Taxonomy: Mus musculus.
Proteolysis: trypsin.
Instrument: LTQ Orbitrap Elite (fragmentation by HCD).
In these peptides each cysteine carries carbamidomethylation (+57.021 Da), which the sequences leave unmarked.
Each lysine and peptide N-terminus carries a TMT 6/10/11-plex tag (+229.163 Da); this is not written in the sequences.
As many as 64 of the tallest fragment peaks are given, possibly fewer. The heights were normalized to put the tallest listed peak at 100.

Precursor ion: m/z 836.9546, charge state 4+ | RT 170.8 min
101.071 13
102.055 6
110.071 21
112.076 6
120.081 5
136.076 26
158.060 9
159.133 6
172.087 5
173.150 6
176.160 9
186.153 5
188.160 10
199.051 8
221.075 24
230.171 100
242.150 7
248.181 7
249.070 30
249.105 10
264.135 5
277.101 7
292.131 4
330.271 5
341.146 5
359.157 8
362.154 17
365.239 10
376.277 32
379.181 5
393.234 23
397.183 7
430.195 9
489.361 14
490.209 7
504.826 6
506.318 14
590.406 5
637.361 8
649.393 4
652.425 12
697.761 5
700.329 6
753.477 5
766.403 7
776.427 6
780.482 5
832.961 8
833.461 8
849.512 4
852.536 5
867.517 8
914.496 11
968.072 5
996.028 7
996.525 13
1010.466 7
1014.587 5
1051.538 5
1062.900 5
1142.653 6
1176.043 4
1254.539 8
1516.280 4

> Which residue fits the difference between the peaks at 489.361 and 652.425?
That is a gap of 163.064, so it matches tyrosine (Y) (residue mass 163.063).

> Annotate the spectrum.
376.277 (y1), 489.361 (y2), 652.425 (y3), 780.482 (y4), 867.517 (y5), 1014.587 (y6), 1142.653 (y7), 697.761 (y11^3), 393.234 (b1), 506.318 (b2), 637.361 (b3), 766.403 (b4), 1010.466 (b6), 1254.539 (b8), 849.512 (y5-H2O), 365.239 (a1), 101.071 (imm. Q), 102.055 (imm. E), 120.081 (imm. F), 136.076 (imm. Y), 230.171 (cleaved tag)

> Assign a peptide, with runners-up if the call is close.
#1 YLMEEDEDAYKKQFSQYIK 0.99

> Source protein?
Large ribosomal subunit protein uL18 (Rpl5, P47962), residues 210 to 228.

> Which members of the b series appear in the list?
b1, b2, b3, b4, b6 and b8.

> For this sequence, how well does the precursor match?
The mass error is +2.1 ppm, as the calculated m/z is 836.9528.